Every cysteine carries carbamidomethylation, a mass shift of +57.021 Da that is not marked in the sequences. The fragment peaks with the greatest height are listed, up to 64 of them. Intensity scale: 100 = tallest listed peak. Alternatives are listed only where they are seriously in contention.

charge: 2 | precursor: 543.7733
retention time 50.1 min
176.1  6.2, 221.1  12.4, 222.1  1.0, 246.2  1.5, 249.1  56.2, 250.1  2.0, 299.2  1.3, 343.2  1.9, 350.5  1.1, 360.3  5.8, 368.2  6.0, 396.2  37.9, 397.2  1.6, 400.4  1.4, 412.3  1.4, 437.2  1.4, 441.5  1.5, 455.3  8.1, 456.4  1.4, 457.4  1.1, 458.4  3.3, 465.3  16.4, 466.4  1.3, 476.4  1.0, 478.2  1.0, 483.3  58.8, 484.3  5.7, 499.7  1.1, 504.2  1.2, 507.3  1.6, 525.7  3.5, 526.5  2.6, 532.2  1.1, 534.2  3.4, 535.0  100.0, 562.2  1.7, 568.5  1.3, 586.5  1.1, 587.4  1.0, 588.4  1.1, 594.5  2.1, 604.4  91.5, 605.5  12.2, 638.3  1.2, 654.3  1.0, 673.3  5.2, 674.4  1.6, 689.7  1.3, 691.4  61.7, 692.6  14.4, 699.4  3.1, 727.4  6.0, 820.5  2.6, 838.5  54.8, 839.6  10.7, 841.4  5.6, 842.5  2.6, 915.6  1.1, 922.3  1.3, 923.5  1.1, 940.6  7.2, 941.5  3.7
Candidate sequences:
* [Gln->pyro-Glu]-QHFSPFNVK, probability 0.99
Calculated mass: 1085.5294 Da
Cleavages seen: 6 of 8
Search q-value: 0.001
Measured neutral mass: 1085.532 Da
Explained peaks: a2+ 221.1 | b2+ 249.1 | y3+ 360.3 | a3+ 368.2 | b3+ 396.2 | b3+ M+1 397.2 | a4+ 455.3 | b4-H2O+ 465.3 | b4-H2O+ M+1 466.4 | b4+ 483.3 | b4+ M+1 484.3 | precursor-H2O++ 535.0 | y5+ 604.4 | y5+ M+1 605.5 | y6+ 691.4 | y6+ M+1 692.6 | a6+ 699.4 | b6+ 727.4 | y7-H2O+ 820.5 | y7+ 838.5 | y7+ M+1 839.6 | b7+ 841.4 | b7+ M+1 842.5 | b8+ 940.6 | b8+ M+1 941.5

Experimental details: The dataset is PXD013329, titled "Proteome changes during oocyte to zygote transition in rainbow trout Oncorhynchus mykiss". Sample organism: Oncorhynchus mykiss. The study measures proteome changes in rainbow trout eggs across the oocyte-to-zygote transition using label-free quantification. Eggs from six females were sampled unfertilized and at 50 min, 200 min and 15 h after fertilization. Eggs bead-pulverized in 1% SDS; 100 µg protein run briefly into SDS-PAGE, lanes cut, reduced, alkylated, trypsin in-gel digested; nanoLC C18 60 min gradient, Orbitrap top-4 data-dependent acquisition. Experimental condition: material: egg; extract: 1% SDS lysate, in-gel trypsin digest. Proteins were proteolysed with trypsin. Instrument: LTQ Orbitrap Elite (fragmentation by CID). Low-resolution MS/MS; allow 0.5 m/z on fragment masses.